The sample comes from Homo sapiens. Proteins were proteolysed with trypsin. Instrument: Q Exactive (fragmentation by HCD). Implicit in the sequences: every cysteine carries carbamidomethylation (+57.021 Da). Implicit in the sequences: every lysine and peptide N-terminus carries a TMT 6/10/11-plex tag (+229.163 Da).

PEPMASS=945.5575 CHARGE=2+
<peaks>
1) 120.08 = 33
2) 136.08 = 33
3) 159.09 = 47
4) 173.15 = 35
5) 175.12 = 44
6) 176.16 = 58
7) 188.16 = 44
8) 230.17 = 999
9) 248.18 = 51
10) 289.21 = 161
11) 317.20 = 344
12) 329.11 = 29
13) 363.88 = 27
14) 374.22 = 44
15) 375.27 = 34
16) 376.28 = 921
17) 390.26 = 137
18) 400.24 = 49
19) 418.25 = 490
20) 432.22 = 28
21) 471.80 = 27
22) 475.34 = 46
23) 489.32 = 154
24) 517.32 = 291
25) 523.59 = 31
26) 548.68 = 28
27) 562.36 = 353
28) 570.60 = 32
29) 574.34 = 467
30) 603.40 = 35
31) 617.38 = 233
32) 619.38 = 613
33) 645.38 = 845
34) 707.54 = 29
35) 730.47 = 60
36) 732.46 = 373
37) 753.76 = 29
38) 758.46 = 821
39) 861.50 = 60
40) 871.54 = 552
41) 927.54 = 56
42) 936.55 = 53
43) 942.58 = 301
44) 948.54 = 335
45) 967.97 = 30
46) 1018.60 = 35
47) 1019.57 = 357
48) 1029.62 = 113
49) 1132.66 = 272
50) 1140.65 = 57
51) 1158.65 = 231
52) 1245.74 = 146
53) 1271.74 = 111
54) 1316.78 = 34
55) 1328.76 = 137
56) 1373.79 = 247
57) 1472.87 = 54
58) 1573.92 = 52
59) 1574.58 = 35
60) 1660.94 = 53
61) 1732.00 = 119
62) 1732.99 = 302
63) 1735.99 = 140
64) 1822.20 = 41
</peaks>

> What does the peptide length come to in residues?
The peptide is 14 residues long.

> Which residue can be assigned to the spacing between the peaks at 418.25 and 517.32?
Subtraction gives 99.07, which matches the residue mass of valine (V) (99.07).

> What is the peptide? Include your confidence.
STVGALLASELGWK (99%)

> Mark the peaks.
376.28 [y1+] | 562.36 [y2+] | 619.38 [y3+] | 732.46 [y4+] | 861.50 [y5+] | 948.54 [y6+] | 1019.57 [y7+] | 1132.66 [y8+] | 1245.74 [y9+] | 1316.78 [y10+] | 1373.79 [y11+] | 1472.87 [y12+] | 1573.92 [y13+] | 317.20 [b1+] | 418.25 [b2+] | 517.32 [b3+] | 574.34 [b4+] | 645.38 [b5+] | 758.46 [b6+] | 871.54 [b7+] | 942.58 [b8+] | 1029.62 [b9+] | 1158.65 [b10+] | 1271.74 [b11+] | 1328.76 [b12+] | 400.24 [b2-H2O+] | 1140.65 [b10-H2O+] | 289.21 [a1+] | 390.26 [a2+] | 489.32 [a3+] | 617.38 [a5+] | 730.47 [a6+] | 936.55 [parent-H2O++] | 159.09 [imm. W] | 230.17 [cleaved tag]

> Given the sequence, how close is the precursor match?
The computed m/z is 945.5587; the error is therefore -1.2 ppm.